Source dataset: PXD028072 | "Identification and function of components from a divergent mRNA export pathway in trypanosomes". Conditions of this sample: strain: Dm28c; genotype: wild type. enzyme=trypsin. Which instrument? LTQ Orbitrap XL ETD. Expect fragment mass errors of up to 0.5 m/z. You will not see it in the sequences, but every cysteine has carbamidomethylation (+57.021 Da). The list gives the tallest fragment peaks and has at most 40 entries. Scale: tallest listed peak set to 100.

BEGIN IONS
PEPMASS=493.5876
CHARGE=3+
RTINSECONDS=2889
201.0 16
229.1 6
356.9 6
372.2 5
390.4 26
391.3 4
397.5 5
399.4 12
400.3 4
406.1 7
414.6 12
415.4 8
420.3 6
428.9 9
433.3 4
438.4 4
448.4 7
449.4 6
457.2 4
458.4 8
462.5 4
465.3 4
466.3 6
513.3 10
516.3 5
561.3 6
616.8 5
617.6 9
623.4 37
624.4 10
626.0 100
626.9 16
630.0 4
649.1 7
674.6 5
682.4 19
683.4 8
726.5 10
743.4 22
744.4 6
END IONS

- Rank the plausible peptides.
  DIERNDIDFITK (confidence 99%)

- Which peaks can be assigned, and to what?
  a2 = 201.0 | b2 = 229.1 | b6^2 = 372.2 | b7^2 = 428.9 | y9^2 = 561.3 | y5 = 623.4 | y5+i = 624.4 | y10^2 = 626.0 | y11^2 = 682.4 | b6 = 743.4 | b6+i = 744.4

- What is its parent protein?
  T-complex protein 1 subunit delta (TCDM_09015, V5AR01), residues 315 to 326.

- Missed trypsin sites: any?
  1, on the C-terminal side of R4.